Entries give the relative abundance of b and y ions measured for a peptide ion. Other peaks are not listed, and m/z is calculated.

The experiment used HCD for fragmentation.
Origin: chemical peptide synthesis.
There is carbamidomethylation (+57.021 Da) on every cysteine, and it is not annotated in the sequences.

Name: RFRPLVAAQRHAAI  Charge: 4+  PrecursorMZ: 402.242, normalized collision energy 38
- <132.102, 599> [y1]
- <203.139, 180> [y2]
- <230.643, 210> [b3++]
- <279.169, 30> [b4++]
- <304.177, 80> [b2]
- <335.711, 140> [b5++]
- <385.245, 330> [b6++]
- <399.244, 999> [b10+++]
- <411.235, 20> [y4]
- <420.764, 360> [b7++]
- <444.930, 729> [b11+++]
- <456.282, 340> [b8++]
- <460.278, 80> [b3]
- <468.609, 350> [b12+++]
- <492.288, 80> [b13+++]
- <520.312, 390> [b9++]
- <525.314, 50> [y10++]
- <567.336, 70> [y5]
- <598.362, 589> [b10++]
- <911.557, 20> [b8]
- <1039.616, 50> [b9]

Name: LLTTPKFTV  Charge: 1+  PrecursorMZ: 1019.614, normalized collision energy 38
- <219.134, 130> [y2]
- <227.175, 999> [b2]
- <328.223, 300> [b3]
- <366.202, 150> [y3]
- <494.297, 370> [y4]
- <591.350, 709> [y5]
- <692.398, 80> [y6]
- <801.487, 80> [b7]

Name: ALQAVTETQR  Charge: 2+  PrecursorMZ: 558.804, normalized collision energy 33
- <175.119, 120> [y1]
- <185.128, 250> [b2]
- <303.178, 40> [y2]
- <313.187, 350> [b3]
- <317.661, 40> [y5++]
- <367.196, 30> [y6++]
- <384.224, 230> [b4]
- <404.225, 180> [y3]
- <466.743, 40> [y8++]
- <483.293, 30> [b5]
- <533.268, 210> [y4]
- <634.315, 999> [y5]
- <733.384, 629> [y6]
- <804.421, 999> [y7]
- <932.480, 400> [y8]